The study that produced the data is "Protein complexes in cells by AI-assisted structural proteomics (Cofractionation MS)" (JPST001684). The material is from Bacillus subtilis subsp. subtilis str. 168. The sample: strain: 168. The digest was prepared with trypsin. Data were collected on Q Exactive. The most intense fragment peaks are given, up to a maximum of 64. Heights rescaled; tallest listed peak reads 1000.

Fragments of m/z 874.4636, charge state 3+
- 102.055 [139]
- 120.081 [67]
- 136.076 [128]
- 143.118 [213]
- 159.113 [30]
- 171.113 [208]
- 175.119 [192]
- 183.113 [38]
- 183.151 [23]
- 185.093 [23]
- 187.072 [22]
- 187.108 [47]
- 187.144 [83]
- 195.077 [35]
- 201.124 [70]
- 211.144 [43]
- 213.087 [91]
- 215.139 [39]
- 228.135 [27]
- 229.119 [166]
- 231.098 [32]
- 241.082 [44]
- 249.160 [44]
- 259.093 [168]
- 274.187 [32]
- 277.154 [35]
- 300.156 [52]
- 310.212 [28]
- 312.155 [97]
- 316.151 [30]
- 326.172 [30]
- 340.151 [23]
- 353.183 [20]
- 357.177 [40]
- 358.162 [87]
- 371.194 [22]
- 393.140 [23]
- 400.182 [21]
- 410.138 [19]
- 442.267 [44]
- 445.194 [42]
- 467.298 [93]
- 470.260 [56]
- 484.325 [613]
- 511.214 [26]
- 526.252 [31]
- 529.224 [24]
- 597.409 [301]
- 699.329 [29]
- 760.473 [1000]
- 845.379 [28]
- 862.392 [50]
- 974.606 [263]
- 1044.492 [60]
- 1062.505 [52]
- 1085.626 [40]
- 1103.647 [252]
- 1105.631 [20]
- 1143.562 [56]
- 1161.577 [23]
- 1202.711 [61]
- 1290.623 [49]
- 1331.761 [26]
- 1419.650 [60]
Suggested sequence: AVEGLNDYLSVEEVETIYIPLVR 99%
Modified residues: none
Precursor error: +2.0 ppm
Share of listed intensity explained: 92%
Bond coverage: 17 of 22
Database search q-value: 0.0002
Protein: Pantothenate kinase (coaA, P54556)
Residues: 38-60
Identified fragments: 175.119: y1 | 274.187: y2 | 484.325: y4 | 597.409: y5 | 760.473: y6 | 974.606: y8 | 1103.647: y9 | 1202.711: y10 | 1331.761: y11 | 171.113: b2 | 300.156: b3 | 357.177: b4 | 470.260: b5 | 699.329: b7 | 862.392: b8 | 1062.505: b10 | 1161.577: b11 | 1290.623: b12 | 1419.650: b13 | 467.298: y4-NH3 | 1085.626: y9-H2O | 1044.492: b10-H2O | 1143.562: b11-H2O | 143.118: a2 | 442.267: a5 | 159.113: int. SV-CO | 183.113: int. LS-H2O | 183.151: int. IP-CO | 187.072: int. EG | 187.108: int. SV | 187.144: int. TI-CO | 201.124: int. LS | 211.144: int. IP | 213.087: int. ET-H2O | 215.139: int. TI | 228.135: int. LN | 229.119: int. VE | 231.098: int. ET | 241.082: int. EE-H2O | 249.160: int. YL-CO | 259.093: int. EE | 277.154: int. YL | 310.212: int. PLV | 316.151: int. SVE | 340.151: int. VEE-H2O | 358.162: int. VEE | 393.140: int. NDY | 400.182: int. GLND | 445.194: int. SVEE | 102.055: imm E | 136.076: imm Y